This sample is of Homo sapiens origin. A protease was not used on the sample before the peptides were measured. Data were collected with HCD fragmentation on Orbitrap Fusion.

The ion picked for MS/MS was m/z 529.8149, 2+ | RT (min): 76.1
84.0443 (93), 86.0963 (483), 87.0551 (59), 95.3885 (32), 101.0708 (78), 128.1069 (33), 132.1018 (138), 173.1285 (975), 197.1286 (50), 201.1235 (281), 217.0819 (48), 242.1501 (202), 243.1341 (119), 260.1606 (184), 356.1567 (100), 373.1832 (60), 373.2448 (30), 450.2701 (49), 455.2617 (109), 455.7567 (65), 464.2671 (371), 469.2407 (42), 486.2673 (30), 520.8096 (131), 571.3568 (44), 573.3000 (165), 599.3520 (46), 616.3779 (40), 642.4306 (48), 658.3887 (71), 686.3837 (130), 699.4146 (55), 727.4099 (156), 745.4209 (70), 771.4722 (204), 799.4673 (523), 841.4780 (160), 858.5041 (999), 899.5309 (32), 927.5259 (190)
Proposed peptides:
#1 SLSERLLQL (prob. 0.99)
Elemental formula: C46H83N13O15 | Theoretical neutral mass: 1057.6132 Da | Precursor error: +2.0 ppm | Share of listed intensity explained: 88% | Bond coverage: 7 of 8 | Protein: Angiomotin-like protein 2 (AMOTL2, Q9Y2J4)
Fragment annotation: 858.5041 y7, 173.1285 a2, 799.4673 b7, 86.0963 imm L/I, 464.2671 b8++, 201.1235 b2, 771.4722 y6, 242.1501 y2-H2O, 927.5259 b8, 260.1606 y2, 573.3000 b5, 841.4780 y7-NH3, 132.1018 y1, 520.8096 prec-H2O++, 686.3837 b6, 243.1341 y2-NH3, 455.2617 b8-H2O++, 84.0443 imm E-H2O, 101.0708 imm Q, 658.3887 a6, 455.7567 b8-NH3++, 373.1832 int SER, 642.4306 y5, 217.0819 int SE, 899.5309 a8, 486.2673 int LSER, 373.2448 y3